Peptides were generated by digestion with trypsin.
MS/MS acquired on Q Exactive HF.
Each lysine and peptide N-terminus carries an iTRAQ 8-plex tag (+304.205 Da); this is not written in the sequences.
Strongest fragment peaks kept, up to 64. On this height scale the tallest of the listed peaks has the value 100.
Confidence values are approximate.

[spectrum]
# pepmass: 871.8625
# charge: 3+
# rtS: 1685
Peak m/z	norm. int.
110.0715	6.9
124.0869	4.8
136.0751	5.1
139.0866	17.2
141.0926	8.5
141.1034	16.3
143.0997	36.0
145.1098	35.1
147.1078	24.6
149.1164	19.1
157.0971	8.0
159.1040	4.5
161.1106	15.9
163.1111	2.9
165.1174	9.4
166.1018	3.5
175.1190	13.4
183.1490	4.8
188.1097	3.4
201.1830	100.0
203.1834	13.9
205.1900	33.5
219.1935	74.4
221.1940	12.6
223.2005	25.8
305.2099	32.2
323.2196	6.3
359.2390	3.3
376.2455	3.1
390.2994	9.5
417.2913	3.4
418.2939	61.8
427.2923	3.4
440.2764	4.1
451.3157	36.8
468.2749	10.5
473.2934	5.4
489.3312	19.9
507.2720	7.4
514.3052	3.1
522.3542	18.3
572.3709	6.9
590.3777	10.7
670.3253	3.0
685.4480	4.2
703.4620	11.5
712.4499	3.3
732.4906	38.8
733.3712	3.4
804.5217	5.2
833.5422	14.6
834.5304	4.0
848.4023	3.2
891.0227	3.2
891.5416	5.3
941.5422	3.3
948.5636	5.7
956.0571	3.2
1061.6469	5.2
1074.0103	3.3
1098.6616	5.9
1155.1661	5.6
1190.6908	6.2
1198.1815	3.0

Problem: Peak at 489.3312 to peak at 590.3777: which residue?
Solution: It works out to 101.0465, which fits threonine (T) (residue mass 101.0477).

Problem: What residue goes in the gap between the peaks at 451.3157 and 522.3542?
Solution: For a gap of 71.0385, the match is alanine (A), with residue mass 71.0371.

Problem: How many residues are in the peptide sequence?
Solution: It contains 17 residues.

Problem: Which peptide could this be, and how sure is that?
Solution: IATLTSGLETGKTPIAK
Reliability: 90%

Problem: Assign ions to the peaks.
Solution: intact tag at 305.2099; a1 at 390.2994; b1 at 418.2939; y1 at 451.3157; b2 at 489.3312; y2 at 522.3542; b3-H2O at 572.3709; b3 at 590.3777; b4-H2O at 685.4480; b4 at 703.4620; y8^2 at 712.4499; y4 at 732.4906; b5 at 804.5217; y5 at 833.5422; b12^2 at 891.0227; b6 at 891.5416; b13^2 at 941.5422; b7 at 948.5636; y13^2 at 956.0571; b8 at 1061.6469; y16^2 at 1098.6616; b9 at 1190.6908

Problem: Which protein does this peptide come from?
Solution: Sodium/potassium-transporting ATPase subunit alpha (A0A3Q1FJW8), residues 269 to 285 (other genes whose proteins hold it: 2).

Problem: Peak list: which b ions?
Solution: b1, b2, b3, b4, b5, b6, b7, b8, b9, b12 and b13.

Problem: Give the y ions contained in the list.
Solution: y1, y2, y4, y5, y8, y13 and y16.